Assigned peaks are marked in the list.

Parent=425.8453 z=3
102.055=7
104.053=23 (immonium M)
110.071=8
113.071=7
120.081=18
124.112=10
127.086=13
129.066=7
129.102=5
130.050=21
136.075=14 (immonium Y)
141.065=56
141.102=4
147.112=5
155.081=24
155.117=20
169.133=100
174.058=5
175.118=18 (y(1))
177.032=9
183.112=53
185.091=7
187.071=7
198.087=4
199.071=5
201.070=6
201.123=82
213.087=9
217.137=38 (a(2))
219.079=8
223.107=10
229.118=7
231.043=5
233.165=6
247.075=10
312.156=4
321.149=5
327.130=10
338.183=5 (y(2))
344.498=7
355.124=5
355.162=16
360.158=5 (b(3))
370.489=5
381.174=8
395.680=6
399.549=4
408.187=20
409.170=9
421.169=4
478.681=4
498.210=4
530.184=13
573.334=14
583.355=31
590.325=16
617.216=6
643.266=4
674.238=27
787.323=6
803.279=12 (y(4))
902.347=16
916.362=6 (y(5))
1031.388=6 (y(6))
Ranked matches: {"LMDLGC[Glutathione]YR": 0.40}
Neutral mass: 1274.514 Da

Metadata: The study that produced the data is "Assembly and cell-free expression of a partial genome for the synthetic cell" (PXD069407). Sample conditions: material: cell-free expression reaction (PURE system); time: 16 h at 37 °C; extract: tryptic digest. Proteins were cut into peptides with trypsin. Run on Q Exactive.